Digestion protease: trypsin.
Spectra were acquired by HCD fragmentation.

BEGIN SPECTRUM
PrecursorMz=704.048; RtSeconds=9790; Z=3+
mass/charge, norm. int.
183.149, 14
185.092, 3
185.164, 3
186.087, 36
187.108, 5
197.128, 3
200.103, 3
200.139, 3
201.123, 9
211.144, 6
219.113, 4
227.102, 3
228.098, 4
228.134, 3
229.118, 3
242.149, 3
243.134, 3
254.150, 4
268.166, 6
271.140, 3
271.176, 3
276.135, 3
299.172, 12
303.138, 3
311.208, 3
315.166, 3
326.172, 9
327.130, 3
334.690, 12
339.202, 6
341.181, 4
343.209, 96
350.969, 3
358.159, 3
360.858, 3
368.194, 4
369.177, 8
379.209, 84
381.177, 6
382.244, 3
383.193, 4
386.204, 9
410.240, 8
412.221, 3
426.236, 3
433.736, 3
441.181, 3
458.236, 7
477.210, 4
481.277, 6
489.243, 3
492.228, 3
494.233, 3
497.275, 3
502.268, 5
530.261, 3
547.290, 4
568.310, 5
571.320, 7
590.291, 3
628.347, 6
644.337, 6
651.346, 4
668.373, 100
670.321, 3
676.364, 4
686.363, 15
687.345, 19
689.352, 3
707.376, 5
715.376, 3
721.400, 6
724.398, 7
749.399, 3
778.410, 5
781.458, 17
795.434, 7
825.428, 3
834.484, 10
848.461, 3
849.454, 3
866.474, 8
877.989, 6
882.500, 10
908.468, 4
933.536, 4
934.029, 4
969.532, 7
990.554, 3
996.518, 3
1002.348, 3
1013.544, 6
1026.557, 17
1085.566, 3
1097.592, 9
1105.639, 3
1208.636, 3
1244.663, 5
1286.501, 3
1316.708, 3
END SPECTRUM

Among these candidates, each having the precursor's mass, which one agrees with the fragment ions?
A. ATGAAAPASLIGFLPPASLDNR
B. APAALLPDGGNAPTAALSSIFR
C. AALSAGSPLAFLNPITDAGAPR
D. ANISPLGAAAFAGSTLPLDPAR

Answer: D

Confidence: 99%
Assignments:
- y3, 343.21
- y4, 458.24
- y5, 571.32
- y6, 668.37
- y6++, 334.69
- y7, 781.46
- y8, 882.50
- y9, 969.53
- y10, 1026.56
- y11, 1097.59
- y12, 1244.66
- b2, 186.09
- b3, 299.17
- b4, 386.20
- b8, 724.40
- b9, 795.43
- b10, 866.47
- b11, 1013.54
- y6-NH3, 651.35
- b4-H2O, 368.19
- b4-NH3, 369.18
- b8-NH3, 707.38
- b9-NH3, 778.41
- b10-H2O, 848.46
- b10-NH3, 849.45
- b11-NH3, 996.52
- a3, 271.18
- internal-PL-CO, 183.15
- internal-SP, 185.09
- internal-GAA, 200.10
- internal-NI-CO, 200.14
- internal-IS, 201.12
- internal-PL, 211.14
- internal-AF, 219.11
- internal-NI, 228.13
- internal-LD, 229.12
- internal-LGA, 242.15
- internal-PLG, 268.17
- internal-GAAA, 271.14
- internal-FAG, 276.14
- internal-NIS, 315.17
- internal-PLD, 326.17
- internal-PLGA, 339.20
- internal-PLGAA, 410.24
- internal-NISP, 412.22
- internal-PLGAAA, 481.28